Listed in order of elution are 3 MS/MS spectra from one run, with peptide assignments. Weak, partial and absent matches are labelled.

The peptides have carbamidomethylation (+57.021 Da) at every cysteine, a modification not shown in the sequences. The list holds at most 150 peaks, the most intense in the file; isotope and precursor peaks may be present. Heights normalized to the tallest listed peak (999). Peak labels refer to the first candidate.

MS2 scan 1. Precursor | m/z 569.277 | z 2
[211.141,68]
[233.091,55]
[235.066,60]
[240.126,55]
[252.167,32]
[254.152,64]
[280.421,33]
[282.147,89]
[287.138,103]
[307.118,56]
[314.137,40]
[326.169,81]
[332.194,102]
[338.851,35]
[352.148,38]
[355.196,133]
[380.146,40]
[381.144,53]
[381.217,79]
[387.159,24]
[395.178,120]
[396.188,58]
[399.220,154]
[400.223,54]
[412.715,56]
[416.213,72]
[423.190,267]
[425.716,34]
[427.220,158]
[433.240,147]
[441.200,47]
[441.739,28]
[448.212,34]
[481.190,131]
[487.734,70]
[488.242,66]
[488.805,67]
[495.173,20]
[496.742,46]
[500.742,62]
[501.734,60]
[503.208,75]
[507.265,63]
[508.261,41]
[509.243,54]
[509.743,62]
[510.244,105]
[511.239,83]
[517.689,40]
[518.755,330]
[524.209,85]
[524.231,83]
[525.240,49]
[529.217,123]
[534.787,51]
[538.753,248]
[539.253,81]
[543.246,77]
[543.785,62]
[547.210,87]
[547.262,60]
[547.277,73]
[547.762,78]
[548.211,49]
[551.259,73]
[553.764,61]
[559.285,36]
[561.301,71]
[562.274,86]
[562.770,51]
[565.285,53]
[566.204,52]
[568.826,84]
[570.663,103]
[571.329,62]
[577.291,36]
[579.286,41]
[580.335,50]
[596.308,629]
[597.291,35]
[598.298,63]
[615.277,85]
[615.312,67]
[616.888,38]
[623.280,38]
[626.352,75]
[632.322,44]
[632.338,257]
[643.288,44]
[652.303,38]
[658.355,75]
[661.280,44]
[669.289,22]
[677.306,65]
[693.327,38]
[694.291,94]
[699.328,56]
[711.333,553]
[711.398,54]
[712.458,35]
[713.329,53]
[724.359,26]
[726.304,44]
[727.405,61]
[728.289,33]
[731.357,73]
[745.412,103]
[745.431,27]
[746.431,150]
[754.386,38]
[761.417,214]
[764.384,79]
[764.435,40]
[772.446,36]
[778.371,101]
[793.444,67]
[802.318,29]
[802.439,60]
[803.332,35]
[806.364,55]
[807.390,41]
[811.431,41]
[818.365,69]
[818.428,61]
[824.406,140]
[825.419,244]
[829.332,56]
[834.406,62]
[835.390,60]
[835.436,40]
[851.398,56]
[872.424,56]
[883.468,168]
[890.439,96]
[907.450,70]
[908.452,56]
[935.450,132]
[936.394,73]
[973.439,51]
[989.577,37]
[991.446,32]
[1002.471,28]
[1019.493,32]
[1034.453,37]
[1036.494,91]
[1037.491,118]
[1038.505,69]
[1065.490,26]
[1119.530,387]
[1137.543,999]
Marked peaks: 332.194 y3, 433.240 y4, 596.308 y5, 711.333 y6, 824.406 y7, 412.715 y7²⁺, 907.450 y8, 1036.494 y9, 518.755 y9²⁺, 314.137 b3, 427.220 b4, 806.364 b7, 991.446 b9, 416.213 y4-NH3, 579.286 y5-NH3, 693.327 y6-H2O, 694.291 y6-NH3, 807.390 y7-NH3, 890.439 y8-NH3, 509.743 y9-H2O²⁺, 510.244 y9-NH3²⁺, 524.231 b5-H2O, 973.439 b9-H2O, 1137.543 p, 287.138 int(TGQ), 326.169 int(ET(-18.01)I), 380.146 int(DYT), 441.200 int(ET(-18.01)ID), 525.240 b5-H2O 13C, 908.452 y8 13C, 1037.491 y9 13C
Candidates:
* TET(-18.01)IDYTGQK: weak
* T(-18.01)ETIDYTGQK: very weak
* TE(-18.01)TIDYTGQK: very weak
The peaks do not settle the modification site.

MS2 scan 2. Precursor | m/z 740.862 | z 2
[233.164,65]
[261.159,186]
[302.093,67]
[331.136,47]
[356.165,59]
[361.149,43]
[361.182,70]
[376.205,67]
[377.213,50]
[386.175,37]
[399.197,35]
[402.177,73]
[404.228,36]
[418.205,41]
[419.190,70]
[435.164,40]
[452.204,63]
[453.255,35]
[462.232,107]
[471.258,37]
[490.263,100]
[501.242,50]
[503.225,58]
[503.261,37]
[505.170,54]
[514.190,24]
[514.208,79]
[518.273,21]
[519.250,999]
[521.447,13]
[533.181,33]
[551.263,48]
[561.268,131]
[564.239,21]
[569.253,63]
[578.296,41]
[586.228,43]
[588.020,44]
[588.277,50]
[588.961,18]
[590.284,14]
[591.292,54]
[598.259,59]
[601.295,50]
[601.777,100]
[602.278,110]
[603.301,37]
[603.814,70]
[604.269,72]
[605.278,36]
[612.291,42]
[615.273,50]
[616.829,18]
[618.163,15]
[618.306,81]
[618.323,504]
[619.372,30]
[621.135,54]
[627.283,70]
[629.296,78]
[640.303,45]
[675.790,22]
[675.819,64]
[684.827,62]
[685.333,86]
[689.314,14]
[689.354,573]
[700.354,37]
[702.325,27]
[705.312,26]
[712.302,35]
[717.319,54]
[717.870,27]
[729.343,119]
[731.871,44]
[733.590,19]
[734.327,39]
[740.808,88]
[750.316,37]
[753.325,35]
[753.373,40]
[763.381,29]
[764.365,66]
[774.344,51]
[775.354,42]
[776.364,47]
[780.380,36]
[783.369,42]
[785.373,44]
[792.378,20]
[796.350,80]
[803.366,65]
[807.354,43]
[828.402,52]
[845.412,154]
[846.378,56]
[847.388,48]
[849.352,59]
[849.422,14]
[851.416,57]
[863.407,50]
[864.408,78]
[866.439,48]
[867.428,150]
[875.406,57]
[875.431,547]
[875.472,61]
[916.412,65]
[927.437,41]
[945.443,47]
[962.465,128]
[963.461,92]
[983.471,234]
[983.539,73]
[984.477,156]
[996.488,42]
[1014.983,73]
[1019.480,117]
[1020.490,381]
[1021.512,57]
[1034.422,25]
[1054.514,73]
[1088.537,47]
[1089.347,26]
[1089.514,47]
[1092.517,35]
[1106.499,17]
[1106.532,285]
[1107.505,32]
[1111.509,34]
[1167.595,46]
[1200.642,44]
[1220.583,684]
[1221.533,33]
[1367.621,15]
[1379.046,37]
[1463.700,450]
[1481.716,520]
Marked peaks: 361.182 y3, 618.323 y6, 689.354 y7, 875.431 y8, 1106.532 y11, 1220.583 y12, 1367.621 y13, 261.159 b2, 462.232 b4, 519.250 b5, 792.378 b7, 863.407 b8, 962.465 b9, 1019.480 b10, 601.295 y6-NH3, 1089.514 y11-NH3, 601.777 y12-H2O²⁺, 602.278 y12-NH3²⁺, 675.819 y13-NH3²⁺, 501.242 b5-H2O, 588.277 b6-H2O, 774.344 b7-H2O, 846.378 b8-NH3, 945.443 b9-NH3, 233.164 a2, 764.365 a7, 731.871 p-H2O²⁺, 402.177 int(GSWA), 775.354 b7-H2O 13C, 847.388 b8-NH3 13C, 963.461 b9 13C
Candidates:
* LFNSGSWAVGTEGR: very strong
Calculated mass: 1479.7106 Da
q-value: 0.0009

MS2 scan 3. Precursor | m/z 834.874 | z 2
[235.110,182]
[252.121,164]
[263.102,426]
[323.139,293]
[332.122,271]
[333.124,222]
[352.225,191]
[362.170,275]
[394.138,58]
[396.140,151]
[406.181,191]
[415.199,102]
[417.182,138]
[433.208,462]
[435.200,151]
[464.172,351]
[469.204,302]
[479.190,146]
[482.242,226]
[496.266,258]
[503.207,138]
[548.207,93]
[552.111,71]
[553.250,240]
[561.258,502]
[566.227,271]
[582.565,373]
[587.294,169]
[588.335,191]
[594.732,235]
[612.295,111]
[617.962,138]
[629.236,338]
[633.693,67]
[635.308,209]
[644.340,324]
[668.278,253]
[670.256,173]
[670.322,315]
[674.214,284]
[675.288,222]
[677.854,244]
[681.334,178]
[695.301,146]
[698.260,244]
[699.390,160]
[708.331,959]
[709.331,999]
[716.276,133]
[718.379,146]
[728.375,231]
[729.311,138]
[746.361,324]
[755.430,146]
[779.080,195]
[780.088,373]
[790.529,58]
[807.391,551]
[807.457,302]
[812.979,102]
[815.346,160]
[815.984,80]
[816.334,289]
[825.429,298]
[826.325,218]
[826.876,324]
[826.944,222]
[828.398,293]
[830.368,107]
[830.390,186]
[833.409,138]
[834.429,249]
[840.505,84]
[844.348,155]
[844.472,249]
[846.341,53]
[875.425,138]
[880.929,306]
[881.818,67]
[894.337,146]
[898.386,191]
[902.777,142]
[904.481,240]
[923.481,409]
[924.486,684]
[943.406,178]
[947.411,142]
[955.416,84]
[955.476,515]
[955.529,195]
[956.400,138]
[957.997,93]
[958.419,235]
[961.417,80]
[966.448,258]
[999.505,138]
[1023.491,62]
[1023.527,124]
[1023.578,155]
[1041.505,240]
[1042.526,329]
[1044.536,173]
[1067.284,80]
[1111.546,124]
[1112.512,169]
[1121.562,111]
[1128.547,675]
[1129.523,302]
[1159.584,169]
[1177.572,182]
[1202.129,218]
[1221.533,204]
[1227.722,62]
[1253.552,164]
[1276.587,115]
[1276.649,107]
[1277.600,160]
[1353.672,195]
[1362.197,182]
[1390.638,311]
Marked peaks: 433.208 y5, 561.258 y6, 708.331 y7, 807.391 y8, 1041.505 y10, 1128.547 y11, 1390.638 y13, 394.138 b3, 961.417 b8, 1023.491 y10-H2O, 844.348 b7-H2O, 943.406 b8-H2O
Candidates:
* MFDFSSFVFQN(+0.98)GGGK: moderate

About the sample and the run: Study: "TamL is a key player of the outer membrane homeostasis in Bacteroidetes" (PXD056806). Material from Flavobacterium johnsoniae was analysed. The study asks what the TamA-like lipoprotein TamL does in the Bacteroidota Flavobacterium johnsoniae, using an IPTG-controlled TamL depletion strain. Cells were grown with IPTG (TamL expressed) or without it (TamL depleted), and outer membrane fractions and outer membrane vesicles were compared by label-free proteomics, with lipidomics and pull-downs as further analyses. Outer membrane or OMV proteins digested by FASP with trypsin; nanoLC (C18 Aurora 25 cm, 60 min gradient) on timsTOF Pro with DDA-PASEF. Protease: trypsin. Instrument = timsTOF Pro.